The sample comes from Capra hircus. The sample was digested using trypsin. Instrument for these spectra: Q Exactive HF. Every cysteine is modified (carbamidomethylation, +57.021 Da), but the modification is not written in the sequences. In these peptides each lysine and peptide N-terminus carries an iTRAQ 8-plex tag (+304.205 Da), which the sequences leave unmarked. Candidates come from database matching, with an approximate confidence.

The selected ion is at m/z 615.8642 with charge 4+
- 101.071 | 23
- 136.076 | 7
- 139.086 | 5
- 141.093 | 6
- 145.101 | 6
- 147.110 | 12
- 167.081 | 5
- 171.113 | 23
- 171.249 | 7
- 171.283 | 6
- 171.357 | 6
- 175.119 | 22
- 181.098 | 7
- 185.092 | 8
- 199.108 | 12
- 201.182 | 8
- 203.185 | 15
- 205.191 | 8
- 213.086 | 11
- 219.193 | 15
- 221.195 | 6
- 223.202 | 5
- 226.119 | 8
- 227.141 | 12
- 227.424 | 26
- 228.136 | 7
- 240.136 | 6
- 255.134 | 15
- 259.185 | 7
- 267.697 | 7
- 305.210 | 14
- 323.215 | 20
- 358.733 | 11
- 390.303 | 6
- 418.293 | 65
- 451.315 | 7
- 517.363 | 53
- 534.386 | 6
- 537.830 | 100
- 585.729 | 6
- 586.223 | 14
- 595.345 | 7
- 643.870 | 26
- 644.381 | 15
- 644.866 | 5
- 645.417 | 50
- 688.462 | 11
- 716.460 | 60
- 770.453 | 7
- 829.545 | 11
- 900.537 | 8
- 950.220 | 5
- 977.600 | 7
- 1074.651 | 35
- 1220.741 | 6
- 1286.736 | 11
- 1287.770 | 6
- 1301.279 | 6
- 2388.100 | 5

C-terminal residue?
R (arginine).

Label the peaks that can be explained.
101.071: imm(Q)
171.113: internal-PT-CO
175.119: y1
181.098: internal-PT-H2O
185.092: internal-PD-CO
199.108: internal-PT
213.086: internal-PD
305.210: whole tag
390.303: a1
418.293: b1
517.363: b2
537.830: y7++
595.345: y8++
643.870: y9++
645.417: b3
688.462: a4
716.460: b4
829.545: b5
900.537: internal-PAALKD
977.600: y6
1074.651: y7
1286.736: y9

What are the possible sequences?
- LVQAIFPTPDPAALKDR [99%]

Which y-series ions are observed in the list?
y1, y6, y7, y8 and y9.